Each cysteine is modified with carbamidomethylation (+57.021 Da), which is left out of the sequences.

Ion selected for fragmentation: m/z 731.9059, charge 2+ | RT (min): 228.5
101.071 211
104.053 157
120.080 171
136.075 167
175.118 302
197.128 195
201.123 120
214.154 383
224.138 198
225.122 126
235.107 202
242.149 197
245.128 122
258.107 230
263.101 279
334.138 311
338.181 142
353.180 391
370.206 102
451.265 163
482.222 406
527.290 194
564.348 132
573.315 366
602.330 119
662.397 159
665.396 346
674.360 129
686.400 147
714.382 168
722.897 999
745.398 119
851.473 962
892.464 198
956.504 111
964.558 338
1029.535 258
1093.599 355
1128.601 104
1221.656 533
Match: QLQEIWTLLYR [99%]
Calculated mass: 1461.7980 Da; Precursor error: -0.5 ppm; Share of listed intensity explained: 66%; Cleavages seen: 9 of 10; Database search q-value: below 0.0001; Precursor neutral mass: 1461.797 Da; Residues the ladder does not order: Q1-L2
Labelled peaks:
a1	101.071
Imm-Y	136.075
y1	175.118
a2	214.154
b2-18	224.138
b2-17	225.122
b2	242.149
QE internal	258.107
y2	338.181
b3-17	353.180
b3	370.206
y3	451.265
b4-17	482.222
y4	564.348
y9-18^2+	602.330
y5	665.396
parent-18^2+	722.897
y6	851.473
y7	964.558
y8	1093.599
y9	1221.656

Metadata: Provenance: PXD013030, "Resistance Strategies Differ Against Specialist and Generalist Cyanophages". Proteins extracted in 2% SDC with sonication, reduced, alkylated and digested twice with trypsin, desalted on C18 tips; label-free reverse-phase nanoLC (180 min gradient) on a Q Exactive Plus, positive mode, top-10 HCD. Experimental condition: organism: Synechococcus; treatment: cyanophage infection. Proteolytic enzyme: trypsin. Fragmented using HCD.